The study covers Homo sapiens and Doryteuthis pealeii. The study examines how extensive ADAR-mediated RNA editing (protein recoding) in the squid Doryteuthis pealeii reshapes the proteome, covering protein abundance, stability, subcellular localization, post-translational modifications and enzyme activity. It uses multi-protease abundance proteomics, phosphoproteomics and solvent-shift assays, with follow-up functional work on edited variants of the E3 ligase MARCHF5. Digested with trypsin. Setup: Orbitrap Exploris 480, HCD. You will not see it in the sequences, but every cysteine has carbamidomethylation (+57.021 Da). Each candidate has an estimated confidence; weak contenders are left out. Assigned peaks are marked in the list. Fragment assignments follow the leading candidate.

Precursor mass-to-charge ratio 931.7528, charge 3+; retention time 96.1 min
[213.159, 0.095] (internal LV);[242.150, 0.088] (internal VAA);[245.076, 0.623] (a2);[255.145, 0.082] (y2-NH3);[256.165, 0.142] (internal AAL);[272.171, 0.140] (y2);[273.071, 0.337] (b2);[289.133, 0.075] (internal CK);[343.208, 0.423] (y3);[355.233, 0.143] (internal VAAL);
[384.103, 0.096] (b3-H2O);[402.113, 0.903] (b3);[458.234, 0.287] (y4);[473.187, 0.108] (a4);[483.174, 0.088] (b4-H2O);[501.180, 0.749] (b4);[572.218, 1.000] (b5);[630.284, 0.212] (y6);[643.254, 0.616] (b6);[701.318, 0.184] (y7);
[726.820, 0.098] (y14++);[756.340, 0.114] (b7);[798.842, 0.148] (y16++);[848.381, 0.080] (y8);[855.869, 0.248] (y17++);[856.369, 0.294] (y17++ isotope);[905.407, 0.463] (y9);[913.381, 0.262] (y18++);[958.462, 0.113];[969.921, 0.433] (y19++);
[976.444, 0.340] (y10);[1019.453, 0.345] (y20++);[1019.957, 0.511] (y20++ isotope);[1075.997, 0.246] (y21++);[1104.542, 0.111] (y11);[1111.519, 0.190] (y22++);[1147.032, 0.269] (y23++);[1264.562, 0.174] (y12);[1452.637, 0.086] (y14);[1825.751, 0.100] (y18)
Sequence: [Acetyl]-DDEVAALVIDNGSGMCKAGFAGDDAPR
How sure: confident, 99%
Mods: acetylation on the N-terminus; Monoisotopic mass: 2792.2382 Da; Precursor mass error: -0.6 ppm; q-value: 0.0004; Observed mass: 2792.237 Da; Order not fixed by the main ion series: D1-D2, G12-S13, G14-M15, G22-D23, P26-R27